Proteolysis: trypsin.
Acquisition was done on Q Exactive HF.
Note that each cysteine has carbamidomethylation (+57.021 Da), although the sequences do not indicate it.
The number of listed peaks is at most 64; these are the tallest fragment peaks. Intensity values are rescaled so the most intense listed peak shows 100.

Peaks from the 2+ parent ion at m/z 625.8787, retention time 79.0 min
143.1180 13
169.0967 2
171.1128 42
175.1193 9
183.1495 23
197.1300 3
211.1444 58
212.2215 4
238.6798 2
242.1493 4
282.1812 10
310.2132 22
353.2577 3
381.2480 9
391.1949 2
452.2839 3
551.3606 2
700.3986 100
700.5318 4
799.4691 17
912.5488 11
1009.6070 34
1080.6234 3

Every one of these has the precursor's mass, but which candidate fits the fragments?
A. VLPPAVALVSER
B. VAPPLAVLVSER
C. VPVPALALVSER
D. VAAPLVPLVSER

D, sequence VAAPLVPLVSER. b and y ion matches: 3 for A, 4 for B, 3 for C and 11 for D.

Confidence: 99%
Peak assignments: [(143.1180, "a2"), (169.0967, "int. AP"), (171.1128, "b2"), (175.1193, "y1"), (183.1495, "int. PL-CO"), (197.1300, "int. VP"), (211.1444, "int. PL"), (242.1493, "b3"), (282.1812, "int. APL"), (310.2132, "int. PLV"), (381.2480, "int. APLV"), (391.1949, "y3"), (452.2839, "b5"), (551.3606, "b6"), (700.3986, "y6"), (799.4691, "y7"), (912.5488, "y8"), (1009.6070, "y9"), (1080.6234, "y10")]